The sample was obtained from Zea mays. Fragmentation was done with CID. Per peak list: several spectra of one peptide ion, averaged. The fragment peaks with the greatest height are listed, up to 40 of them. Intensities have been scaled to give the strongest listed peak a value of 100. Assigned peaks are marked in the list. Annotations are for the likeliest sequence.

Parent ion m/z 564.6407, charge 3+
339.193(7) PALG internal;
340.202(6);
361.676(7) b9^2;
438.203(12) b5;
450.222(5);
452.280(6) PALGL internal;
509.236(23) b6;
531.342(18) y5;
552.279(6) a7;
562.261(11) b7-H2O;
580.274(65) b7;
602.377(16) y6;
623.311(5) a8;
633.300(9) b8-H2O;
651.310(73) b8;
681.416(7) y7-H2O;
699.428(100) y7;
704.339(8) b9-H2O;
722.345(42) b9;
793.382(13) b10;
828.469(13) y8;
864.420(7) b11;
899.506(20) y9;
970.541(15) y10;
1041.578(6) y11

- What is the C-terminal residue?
  Lysine (K).

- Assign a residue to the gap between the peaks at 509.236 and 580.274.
  Observed 71.038, residue mass 71.037, matched to alanine (A).

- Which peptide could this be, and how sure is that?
  GHTAAAAAAAAEPALGLTK (secure)

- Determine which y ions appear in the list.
  y5, y6, y7, y8, y9, y10 and y11.

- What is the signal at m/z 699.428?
  m/z 699.428 is due to y7, that is, the last 7 residues (PALGLTK), charge 1+.

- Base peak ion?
  Ion y7 is the peak at m/z 699.428: the last 7 residues (PALGLTK), charge 1+.